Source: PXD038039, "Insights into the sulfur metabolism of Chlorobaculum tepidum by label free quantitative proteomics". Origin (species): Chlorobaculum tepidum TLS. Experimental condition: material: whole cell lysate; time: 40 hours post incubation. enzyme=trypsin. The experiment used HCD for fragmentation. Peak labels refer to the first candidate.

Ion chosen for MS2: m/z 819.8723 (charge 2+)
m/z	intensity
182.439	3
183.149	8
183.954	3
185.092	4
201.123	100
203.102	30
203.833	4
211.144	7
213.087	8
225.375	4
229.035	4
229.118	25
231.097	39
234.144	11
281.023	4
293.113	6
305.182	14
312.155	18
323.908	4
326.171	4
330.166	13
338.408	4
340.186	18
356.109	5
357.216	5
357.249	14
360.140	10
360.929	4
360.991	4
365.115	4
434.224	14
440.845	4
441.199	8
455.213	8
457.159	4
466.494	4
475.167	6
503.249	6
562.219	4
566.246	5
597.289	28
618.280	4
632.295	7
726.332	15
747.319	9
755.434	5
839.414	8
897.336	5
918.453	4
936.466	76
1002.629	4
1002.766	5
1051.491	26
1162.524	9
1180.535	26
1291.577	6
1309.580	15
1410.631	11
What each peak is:
mz,ion
183.15,internal PL-28
185.09,internal DP-28
201.12,a2
203.10,internal TE-28
211.14,internal PL
213.09,internal DP
229.12,b2
231.10,internal TE
234.14,y2
293.11,internal EY
305.18,y3
312.16,b3-18
326.17,internal DPL
330.17,b3
340.19,internal PLE
360.14,internal TEE
434.22,y4
441.20,b4-18
455.21,internal EDPL
475.17,internal TEED
503.25,internal PLEY
597.29,y5
632.30,internal PLEYE
726.33,y6
839.41,y7
918.45,y8-18
936.47,y8
1051.49,y9
1162.52,y10-18
1180.54,y10
1291.58,y11-18
1309.58,y11
1410.63,y12
Possible sequences:
#1 DITEEDPLEYEASK: 0.99
PTMs: none
Formula: C70H107N15O30
Theoretical neutral mass: 1637.7308 Da
Error: -0.5 ppm
Explained intensity: 83%
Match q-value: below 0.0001
Source protein: Succinate--CoA ligase [ADP-forming] subunit beta (sucC, Q8KFE7)
Protein positions: 238-251